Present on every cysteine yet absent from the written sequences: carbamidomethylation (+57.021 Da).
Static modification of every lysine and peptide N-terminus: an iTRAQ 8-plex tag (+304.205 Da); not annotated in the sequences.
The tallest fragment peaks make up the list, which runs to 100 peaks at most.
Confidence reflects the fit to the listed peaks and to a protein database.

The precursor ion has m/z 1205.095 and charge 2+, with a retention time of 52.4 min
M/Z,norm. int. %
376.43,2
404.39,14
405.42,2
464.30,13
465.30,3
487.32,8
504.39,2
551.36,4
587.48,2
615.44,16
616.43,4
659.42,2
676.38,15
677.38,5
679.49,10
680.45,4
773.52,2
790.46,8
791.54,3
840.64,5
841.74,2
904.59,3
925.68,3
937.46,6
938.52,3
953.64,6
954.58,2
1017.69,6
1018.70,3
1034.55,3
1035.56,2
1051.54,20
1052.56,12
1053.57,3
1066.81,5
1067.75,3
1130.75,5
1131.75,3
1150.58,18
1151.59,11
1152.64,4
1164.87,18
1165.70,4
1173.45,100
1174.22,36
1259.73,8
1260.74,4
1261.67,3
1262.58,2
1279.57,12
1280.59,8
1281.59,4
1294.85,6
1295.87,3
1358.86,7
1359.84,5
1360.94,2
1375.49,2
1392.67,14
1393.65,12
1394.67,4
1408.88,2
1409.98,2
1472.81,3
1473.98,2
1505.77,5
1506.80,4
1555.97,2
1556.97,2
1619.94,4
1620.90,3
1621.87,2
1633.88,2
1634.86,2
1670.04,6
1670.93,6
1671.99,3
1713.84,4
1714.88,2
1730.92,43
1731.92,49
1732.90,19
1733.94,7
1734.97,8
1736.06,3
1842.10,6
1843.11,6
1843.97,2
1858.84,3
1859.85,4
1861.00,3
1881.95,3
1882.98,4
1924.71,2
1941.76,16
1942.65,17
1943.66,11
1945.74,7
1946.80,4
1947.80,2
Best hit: VM[+15.9949]QPQILEVNFNPDCER [secure, 99%]
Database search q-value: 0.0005 | Residues whose order the peaks leave open: P4-Q5, P13-D14, C15-R17
Ions assigned:
376.43  a1
404.39  b1
405.42  b1 iso1
464.30  y3
465.30  y3 iso1
551.36  b2
659.42  y5-NH3
676.38  y5
677.38  y5 iso1
679.49  b3
680.45  b3 iso1
790.46  y6
791.54  y6 iso1
904.59  b5
937.46  y7
938.52  y7 iso1
1017.69  b6
1018.70  b6 iso1
1034.55  y8-NH3
1035.56  y8-NH3 iso1
1051.54  y8
1052.56  y8 iso1
1130.75  b7
1131.75  b7 iso1
1150.58  y9
1151.59  y9 iso1
1259.73  b8
1260.74  b8 iso1
1279.57  y10
1280.59  y10 iso1
1358.86  b9
1359.84  b9 iso1
1392.67  y11
1393.65  y11 iso1
1472.81  b10
1473.98  b10 iso1
1505.77  y12
1506.80  y12 iso1
1619.94  b11
1620.90  b11 iso1
1713.84  y14-NH3
1714.88  y14-NH3 iso1
1730.92  y14
1731.92  y14 iso1

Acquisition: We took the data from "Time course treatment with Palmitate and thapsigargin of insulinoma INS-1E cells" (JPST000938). The material is from Rattus rattus. Protease for the digest: trypsin. Fragmentation: CID; instrument: LTQ Orbitrap Velos. Fragment masses are of low resolution, good to about 0.5 m/z.